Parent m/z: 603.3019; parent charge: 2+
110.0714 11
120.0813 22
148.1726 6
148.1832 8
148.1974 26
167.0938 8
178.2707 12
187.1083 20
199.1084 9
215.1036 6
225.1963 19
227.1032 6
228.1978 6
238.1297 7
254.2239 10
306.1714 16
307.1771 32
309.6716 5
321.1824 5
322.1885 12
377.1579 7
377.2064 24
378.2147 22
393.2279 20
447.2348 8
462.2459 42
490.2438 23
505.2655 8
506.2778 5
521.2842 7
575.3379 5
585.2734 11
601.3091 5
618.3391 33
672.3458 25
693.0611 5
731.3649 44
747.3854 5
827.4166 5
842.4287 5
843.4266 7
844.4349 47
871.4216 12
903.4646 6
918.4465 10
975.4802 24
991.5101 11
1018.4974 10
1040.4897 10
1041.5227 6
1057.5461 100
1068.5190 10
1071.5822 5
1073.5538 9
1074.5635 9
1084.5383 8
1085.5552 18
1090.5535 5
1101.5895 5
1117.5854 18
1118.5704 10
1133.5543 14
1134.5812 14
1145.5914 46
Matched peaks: 322.1885 [y2], 393.2279 [y3], 521.2842 [y4], 618.3391 [y5], 309.6716 [y5++], 747.3854 [y6], 844.4349 [y7], 991.5101 [y8], 306.1714 [z2], 377.2064 [z3], 505.2655 [z4], 731.3649 [z6], 975.4802 [z8], 1074.5635 [z9], 215.1036 [b2], 1057.5461 [c9], 601.3091 [y5-NH3], 827.4166 [y7-NH3], 1073.5538 [y9-NH3], 307.1771 [z2+H], 378.2147 [z3+H], 506.2778 [z4+H], 187.1083 [a2], 199.1084 [internal-PE-CO], 227.1032 [internal-PE], 120.0813 [imm(F)]
Candidate: DVFPEPQARF
Certainty: high
Mods: none | Chemical formula: C56H80N14O16 | Precursor error: +1.3 ppm | Bonds covered: 9 of 9 | Protein match: Serine/threonine-protein kinase N3 (PKN3, Q6P5Z2) | Observed mass: 1204.589 Da | Order taken from the database: none

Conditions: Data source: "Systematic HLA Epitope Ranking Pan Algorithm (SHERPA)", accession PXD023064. The sample comes from Homo sapiens. The study builds training data for HLA class I binding and presentation prediction by immunopeptidomics of mono-allelic K562 cell lines, each stably transfected with a single HLA allele. Twelve lung and colorectal tumor tissues were processed the same way to validate the predictions. The workflow contained no protease digestion step. MS/MS on Orbitrap Fusion Lumos, fragmentation by EThcD.